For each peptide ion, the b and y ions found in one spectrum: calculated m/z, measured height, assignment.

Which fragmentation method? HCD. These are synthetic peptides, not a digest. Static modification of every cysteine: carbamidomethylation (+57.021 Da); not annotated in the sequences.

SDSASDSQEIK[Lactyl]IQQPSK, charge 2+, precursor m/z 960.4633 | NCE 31
147.113 | 259 "y1"
203.066 | 155 "b2"
234.145 | 252 "y2"
290.098 | 236 "b3"
331.198 | 1000 "y3"
361.135 | 133 "b4"
448.167 | 112 "b5"
459.256 | 148 "y4"
563.194 | 95 "b6"
587.315 | 482 "y5"
635.854 | 30 "y10²⁺"
650.226 | 78 "b7"
667.310 | 30 "b12²⁺"
700.399 | 291 "y6"
778.285 | 55 "b8"
780.399 | 6 "y13²⁺"
795.368 | 20 "b14²⁺"
900.515 | 183 "y7"
907.328 | 86 "b9"
1013.599 | 216 "y8"
1020.412 | 21 "b10"
1142.642 | 261 "y9"
1270.700 | 77 "y10"
1333.612 | 19 "b12"
1357.732 | 179 "y11"
1461.670 | 13 "b13"
1472.759 | 73 "y12"
1559.791 | 66 "y13"
1589.729 | 21 "b14"
1630.828 | 17 "y14"

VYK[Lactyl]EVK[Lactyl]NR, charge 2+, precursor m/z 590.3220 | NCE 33
175.119 | 97 "y1"
263.139 | 71 "b2"
289.162 | 91 "y2"
294.677 | 4 "y4²⁺"
459.256 | 153 "y6²⁺"
463.255 | 134 "b3"
489.278 | 265 "y3"
540.788 | 104 "y7²⁺"
588.346 | 429 "y4"
592.298 | 37 "b4"
717.389 | 949 "y5"
891.482 | 3 "b6"
917.505 | 1000 "y6"
1080.568 | 166 "y7"

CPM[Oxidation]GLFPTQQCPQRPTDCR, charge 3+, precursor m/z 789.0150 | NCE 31
175.119 | 1000 "y1"
402.693 | 43 "y6²⁺"
462.148 | 377 "b4"
466.722 | 36 "y7²⁺"
551.224 | 409 "y4"
595.264 | 121 "y9²⁺"
723.322 | 209 "y11²⁺"
773.846 | 57 "y12²⁺"
1015.948 | 109 "b17²⁺"
1054.477 | 26 "y17²⁺"
1103.004 | 16 "y18²⁺"
1433.601 | 26 "b12"
1445.637 | 167 "y11"
1960.912 | 29 "y16"